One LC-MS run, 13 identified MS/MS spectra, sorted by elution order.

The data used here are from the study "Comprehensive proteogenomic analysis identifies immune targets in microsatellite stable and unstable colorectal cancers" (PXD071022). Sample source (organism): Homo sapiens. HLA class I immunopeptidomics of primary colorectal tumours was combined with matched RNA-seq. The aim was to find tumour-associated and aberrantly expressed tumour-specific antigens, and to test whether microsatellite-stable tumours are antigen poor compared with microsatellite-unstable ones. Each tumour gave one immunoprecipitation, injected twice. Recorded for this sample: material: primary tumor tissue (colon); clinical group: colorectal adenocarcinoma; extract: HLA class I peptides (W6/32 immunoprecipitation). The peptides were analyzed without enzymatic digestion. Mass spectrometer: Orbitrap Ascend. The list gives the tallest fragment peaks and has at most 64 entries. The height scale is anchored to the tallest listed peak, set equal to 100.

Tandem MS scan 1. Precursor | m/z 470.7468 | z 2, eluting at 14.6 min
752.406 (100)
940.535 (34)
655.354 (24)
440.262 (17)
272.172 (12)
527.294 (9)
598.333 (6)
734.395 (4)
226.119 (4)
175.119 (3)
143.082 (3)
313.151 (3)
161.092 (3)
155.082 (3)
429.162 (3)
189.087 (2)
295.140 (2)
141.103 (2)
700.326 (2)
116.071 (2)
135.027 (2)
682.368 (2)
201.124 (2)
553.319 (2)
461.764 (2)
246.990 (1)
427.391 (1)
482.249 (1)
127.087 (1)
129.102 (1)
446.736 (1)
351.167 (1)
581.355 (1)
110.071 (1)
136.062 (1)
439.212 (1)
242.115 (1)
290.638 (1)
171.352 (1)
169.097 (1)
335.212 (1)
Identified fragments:
  752.41 y8
  655.35 y7
  440.26 y4
  272.17 y2
  527.29 y5
  598.33 y6
  734.40 y8-H2O
  226.12 internal-PGA
  175.12 y1
  313.15 internal-PGAS
  161.09 a2
  155.08 internal-PG
  189.09 b2
  141.10 internal-PA-CO
  127.09 internal-PG-CO
  169.10 internal-PA
Assignment: STPGASPAPR
Certainty: 99%
Residues the ladder does not order: S1-T2, P7-A8

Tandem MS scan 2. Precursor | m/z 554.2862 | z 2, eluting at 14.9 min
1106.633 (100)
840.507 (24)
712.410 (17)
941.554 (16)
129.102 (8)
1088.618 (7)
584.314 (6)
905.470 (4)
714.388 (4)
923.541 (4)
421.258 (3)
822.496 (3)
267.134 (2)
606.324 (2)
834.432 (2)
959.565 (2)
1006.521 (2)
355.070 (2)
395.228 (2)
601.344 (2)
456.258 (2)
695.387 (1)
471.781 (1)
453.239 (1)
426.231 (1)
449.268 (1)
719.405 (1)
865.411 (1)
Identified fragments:
  905.47 y8
  606.32 y5
  834.43 y7
  1006.52 y9
  453.24 y8²⁺
  719.41 y6
Assignment: TTADLSSKER
Certainty: 90%
Residues the ladder does not order: S6-R10
Likely also present: REAVQKKTF, 2+, precursor 553.82. Ions: y2 267.13, y3 395.23, b4 456.26, b5 584.31, b6 712.41, b7 840.51, b8 941.55

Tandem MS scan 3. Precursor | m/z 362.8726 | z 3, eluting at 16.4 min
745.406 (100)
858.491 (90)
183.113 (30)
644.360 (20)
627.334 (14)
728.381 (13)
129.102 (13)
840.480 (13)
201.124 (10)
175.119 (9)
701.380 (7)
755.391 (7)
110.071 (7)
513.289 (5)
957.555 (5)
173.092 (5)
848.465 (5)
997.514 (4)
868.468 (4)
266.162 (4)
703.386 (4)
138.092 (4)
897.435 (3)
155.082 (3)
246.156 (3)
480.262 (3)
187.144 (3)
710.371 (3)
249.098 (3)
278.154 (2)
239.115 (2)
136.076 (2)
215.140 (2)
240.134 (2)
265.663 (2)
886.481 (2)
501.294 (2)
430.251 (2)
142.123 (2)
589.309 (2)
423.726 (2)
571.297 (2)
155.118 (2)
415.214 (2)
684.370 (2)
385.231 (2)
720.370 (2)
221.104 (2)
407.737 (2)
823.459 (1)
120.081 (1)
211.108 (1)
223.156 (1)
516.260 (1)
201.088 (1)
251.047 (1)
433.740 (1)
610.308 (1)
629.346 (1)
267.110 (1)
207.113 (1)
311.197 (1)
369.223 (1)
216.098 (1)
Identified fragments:
  745.41 y6
  858.49 y7
  644.36 y5
  627.33 y5-NH3
  728.38 y6-NH3
  840.48 y7-H2O
  201.12 a2
  175.12 y1
  513.29 y4-NH3
  957.56 y8
  246.16 y2
  187.14 internal-LT-CO
  215.14 internal-LT
  265.66 y4²⁺
  385.23 y3-NH3
  211.11 b2-H2O
  216.10 internal-TN
Assignment: EVLTNQRAR
Certainty: 99%
Residues the ladder does not order: Q6-R7

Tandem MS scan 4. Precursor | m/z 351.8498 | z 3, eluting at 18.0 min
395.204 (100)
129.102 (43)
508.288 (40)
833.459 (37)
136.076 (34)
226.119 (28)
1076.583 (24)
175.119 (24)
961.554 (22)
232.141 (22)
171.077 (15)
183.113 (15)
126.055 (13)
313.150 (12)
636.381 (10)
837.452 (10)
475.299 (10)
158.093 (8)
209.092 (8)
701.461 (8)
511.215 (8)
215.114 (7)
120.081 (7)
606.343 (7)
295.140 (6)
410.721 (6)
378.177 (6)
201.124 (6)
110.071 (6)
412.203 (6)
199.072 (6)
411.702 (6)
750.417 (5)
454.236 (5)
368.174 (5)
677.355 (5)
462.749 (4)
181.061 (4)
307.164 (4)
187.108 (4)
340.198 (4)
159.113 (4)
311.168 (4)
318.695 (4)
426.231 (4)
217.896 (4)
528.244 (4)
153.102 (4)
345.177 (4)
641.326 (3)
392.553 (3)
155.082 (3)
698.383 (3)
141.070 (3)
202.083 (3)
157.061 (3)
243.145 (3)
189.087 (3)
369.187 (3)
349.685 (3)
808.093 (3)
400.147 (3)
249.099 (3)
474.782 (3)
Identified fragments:
  395.20 y3
  508.29 y4
  136.08 Imm-Y
  175.12 y1
  232.14 y2
  636.38 y5
  837.45 y7
  158.09 y1-NH3
  215.11 y2-NH3
  410.72 y7-NH3²⁺
  378.18 y3-NH3
  412.20 b7²⁺ iso1
  199.07 b2-H2O
  411.70 b7²⁺
  750.42 y6
  454.24 y8-NH3²⁺
  462.75 y8²⁺
  318.70 y5²⁺
  528.24 b5-H2O
  641.33 b6-H2O
  202.08 internal-SN
  243.15 internal-NK
  189.09 a2
  400.15 b4-H2O
Assignment: ESSNKIYGR
Certainty: 99%
Residues the ladder does not order: none

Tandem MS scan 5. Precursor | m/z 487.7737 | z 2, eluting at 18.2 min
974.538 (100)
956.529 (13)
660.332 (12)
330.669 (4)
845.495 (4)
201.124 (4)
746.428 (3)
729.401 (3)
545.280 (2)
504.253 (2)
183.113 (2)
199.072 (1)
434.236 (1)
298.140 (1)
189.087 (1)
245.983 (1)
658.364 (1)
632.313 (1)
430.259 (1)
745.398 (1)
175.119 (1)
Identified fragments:
  974.54 p
  845.50 y8
  201.12 a2
  746.43 y7
  729.40 y7-NH3
  545.28 y5-NH3
  658.36 y6-NH3
  175.12 y1
Assignment: EVALSSRGR
Certainty: 90%
Residues the ladder does not order: A3-G8

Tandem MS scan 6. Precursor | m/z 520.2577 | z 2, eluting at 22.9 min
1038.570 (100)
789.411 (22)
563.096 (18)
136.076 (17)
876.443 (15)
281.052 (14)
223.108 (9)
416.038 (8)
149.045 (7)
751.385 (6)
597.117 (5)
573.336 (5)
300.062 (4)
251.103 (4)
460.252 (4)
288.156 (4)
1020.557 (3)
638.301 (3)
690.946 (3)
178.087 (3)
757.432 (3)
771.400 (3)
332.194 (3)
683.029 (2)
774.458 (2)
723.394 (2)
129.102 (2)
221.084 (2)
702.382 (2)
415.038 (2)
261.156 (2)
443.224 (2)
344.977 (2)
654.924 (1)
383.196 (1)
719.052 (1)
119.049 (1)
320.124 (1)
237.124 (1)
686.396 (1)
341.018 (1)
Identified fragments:
  789.41 y7
  136.08 Imm-Y
  876.44 y8
  223.11 a2
  573.34 y5
  251.10 b2
  460.25 y4
  771.40 y7-H2O
  332.19 y3
  129.10 y1-H2O
  702.38 y6
  261.16 y2
  443.22 y4-NH3
  320.12 b3-H2O
Assignment: YSSEIQANK
Certainty: 99%
Residues the ladder does not order: N8-K9

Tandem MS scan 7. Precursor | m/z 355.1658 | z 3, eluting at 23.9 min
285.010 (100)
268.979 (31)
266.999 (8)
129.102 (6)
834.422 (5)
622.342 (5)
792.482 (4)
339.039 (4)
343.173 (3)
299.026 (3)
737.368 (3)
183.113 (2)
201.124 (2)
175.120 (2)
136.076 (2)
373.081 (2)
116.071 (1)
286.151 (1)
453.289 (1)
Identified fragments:
  343.17 b3
  286.15 b2
Assignment: REGEGSDKW
Certainty: 90%
Residues the ladder does not order: R1-E2, E4-W9

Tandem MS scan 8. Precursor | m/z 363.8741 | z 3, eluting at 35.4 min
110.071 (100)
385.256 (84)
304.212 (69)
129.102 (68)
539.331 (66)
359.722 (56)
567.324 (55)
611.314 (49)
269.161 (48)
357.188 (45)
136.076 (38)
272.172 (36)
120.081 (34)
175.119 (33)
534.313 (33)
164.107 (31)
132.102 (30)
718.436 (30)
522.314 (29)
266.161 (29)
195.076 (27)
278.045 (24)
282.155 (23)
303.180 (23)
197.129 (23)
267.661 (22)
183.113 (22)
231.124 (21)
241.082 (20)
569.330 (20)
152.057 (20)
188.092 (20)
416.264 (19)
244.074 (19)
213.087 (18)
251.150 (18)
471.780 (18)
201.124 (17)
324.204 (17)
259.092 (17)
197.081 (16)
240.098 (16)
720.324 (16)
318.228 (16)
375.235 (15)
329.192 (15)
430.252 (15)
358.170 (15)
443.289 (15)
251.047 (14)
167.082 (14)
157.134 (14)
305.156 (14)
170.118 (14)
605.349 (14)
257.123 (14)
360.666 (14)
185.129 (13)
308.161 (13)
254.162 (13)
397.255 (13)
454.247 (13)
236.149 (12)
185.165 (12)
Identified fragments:
  110.07 Imm-H
  359.72 y6²⁺
  269.16 y2
  534.31 y4
  132.10 y1
  718.44 y6
  267.66 y4²⁺
  241.08 b2-H2O
  416.26 y7²⁺
  251.15 y2-H2O
  471.78 y8-H2O²⁺
  324.20 y5²⁺
  259.09 b2
  397.26 y3
Assignment: EEIALHKHL
Certainty: 99%
Residues the ladder does not order: none

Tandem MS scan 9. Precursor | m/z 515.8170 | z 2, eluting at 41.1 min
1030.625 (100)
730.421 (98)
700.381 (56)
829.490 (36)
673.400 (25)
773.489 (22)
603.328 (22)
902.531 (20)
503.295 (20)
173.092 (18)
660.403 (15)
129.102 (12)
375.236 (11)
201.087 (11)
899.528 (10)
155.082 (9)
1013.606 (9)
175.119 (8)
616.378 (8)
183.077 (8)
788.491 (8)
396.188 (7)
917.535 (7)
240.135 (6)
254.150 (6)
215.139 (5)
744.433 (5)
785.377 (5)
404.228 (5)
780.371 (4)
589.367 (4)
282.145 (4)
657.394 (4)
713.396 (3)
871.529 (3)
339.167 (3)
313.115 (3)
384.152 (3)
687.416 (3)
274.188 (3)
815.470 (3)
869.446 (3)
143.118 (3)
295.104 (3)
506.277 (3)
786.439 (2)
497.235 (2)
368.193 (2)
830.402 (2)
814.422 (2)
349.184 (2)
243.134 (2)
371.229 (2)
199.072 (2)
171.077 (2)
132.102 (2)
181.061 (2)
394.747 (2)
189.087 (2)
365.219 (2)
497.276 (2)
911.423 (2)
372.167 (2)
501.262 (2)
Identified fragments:
  1030.63 p
  773.49 y7
  902.53 y8
  660.40 y6
  899.53 b8
  240.14 b2-H2O
  215.14 y2-H2O
  589.37 y5
  371.23 b3
  132.10 y1
Assignment: KELATVRTI
Certainty: 85%
Residues the ladder does not order: T5-T8
Likely also present: EAVGGLQTVR, 2+, precursor 515.29. Ions: y1 175.12, b2 201.09, y2 274.19, y3 375.24, y4 503.30, y5 616.38, y6 673.40, y7 730.42, y8 829.49

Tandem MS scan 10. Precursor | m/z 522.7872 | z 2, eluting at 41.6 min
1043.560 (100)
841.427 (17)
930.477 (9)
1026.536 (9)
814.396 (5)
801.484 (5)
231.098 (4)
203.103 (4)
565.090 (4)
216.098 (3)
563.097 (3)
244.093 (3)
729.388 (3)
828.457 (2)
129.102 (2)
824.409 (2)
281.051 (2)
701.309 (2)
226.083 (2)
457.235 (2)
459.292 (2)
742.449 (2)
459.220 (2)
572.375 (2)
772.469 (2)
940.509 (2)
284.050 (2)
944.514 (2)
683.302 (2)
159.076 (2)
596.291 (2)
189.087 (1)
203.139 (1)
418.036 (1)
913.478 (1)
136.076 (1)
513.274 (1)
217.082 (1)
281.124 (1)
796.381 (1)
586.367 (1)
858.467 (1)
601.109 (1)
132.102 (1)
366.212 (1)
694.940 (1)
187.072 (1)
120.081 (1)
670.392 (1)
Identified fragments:
  801.48 y7
  216.10 a2
  244.09 b2
  226.08 b2-H2O
  457.24 b8²⁺
  459.29 y4
  572.38 y5
  203.14 y2
  913.48 b8
  132.10 y1
Assignment: NETQIKQAL
Certainty: 90%
Residues the ladder does not order: N1-E2, T3-Q4, K6-Q7

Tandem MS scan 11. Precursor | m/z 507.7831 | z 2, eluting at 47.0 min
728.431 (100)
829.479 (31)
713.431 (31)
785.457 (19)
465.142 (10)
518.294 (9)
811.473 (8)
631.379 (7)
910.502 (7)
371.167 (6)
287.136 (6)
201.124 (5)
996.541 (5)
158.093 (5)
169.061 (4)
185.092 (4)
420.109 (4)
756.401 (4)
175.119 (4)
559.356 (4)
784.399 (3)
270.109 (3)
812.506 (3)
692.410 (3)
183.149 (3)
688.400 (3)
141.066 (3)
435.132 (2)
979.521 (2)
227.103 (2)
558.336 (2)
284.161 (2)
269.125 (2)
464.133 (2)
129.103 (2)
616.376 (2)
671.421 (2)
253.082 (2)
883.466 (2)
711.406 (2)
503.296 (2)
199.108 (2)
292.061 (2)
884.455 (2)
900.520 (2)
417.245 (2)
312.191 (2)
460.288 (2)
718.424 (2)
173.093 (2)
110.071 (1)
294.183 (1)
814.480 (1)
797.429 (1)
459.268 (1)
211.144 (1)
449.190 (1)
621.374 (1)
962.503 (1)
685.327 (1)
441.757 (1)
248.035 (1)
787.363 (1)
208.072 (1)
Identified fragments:
  728.43 y6
  829.48 y7
  518.29 y4
  811.47 y7-H2O
  631.38 y5
  287.14 b3
  158.09 a2
  169.06 b2-NH3
  175.12 y1
  270.11 b3-NH3
  183.15 internal-PL-CO
  269.13 b3-H2O
  711.41 b7
  199.11 internal-TP
  900.52 y8
  417.25 y3
  312.19 internal-TPL
  173.09 internal-AT
  294.18 internal-TPL-H2O
  211.14 internal-PL
  441.76 y8-H2O²⁺
Assignment: NATPLTIER
Certainty: 99%
Residues the ladder does not order: none

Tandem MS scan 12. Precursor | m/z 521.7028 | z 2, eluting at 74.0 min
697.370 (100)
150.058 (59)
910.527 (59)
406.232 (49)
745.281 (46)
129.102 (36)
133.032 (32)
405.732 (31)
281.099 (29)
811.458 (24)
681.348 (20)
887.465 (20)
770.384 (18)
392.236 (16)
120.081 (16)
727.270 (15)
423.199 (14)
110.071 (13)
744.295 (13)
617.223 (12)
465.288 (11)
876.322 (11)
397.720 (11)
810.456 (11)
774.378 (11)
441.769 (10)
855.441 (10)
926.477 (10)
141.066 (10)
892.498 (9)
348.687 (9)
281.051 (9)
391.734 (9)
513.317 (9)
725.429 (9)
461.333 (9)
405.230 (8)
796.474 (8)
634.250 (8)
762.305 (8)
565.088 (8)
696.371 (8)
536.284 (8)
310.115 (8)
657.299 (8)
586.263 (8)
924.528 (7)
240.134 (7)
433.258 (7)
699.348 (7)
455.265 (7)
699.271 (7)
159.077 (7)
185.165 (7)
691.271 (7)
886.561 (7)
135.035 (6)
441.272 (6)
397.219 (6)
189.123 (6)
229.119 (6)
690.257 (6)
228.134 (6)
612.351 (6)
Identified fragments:
  150.06 y1
  745.28 b8-NH3
  281.10 y2
  120.08 Imm-F
  744.30 b8-H2O
  617.22 b6-NH3
  876.32 b9-NH3
  634.25 b6
  762.31 b8
  159.08 a2
  691.27 b7
Assignment: GEFDNAGAMM
Certainty: 90%
Residues the ladder does not order: G1-A6

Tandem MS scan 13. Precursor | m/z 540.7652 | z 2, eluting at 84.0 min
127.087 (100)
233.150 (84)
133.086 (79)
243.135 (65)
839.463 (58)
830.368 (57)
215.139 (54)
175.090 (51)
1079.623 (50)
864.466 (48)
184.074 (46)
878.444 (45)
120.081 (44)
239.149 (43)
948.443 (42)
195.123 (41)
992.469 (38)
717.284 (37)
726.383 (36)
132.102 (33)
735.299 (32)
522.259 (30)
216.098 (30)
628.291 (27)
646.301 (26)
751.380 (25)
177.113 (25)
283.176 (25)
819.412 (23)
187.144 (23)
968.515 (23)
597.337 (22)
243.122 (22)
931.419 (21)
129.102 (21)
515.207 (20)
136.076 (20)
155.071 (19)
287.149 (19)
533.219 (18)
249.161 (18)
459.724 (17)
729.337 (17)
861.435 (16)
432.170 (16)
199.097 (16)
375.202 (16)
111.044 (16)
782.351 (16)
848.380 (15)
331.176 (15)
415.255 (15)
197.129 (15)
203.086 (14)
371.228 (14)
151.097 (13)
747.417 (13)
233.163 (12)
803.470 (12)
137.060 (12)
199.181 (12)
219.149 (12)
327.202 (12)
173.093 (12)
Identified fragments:
  233.15 y2
  830.37 b7-H2O
  215.14 y2-H2O
  175.09 a2
  878.44 y7
  717.28 b6-H2O
  132.10 y1
  735.30 b6
  931.42 b8-H2O
  136.08 Imm-Y
  533.22 internal-MYHT
  432.17 internal-MYH
  848.38 b7
  203.09 b2
Assignment: AMMYHTITL
Certainty: 99%
Residues the ladder does not order: A1-M2, M3-T6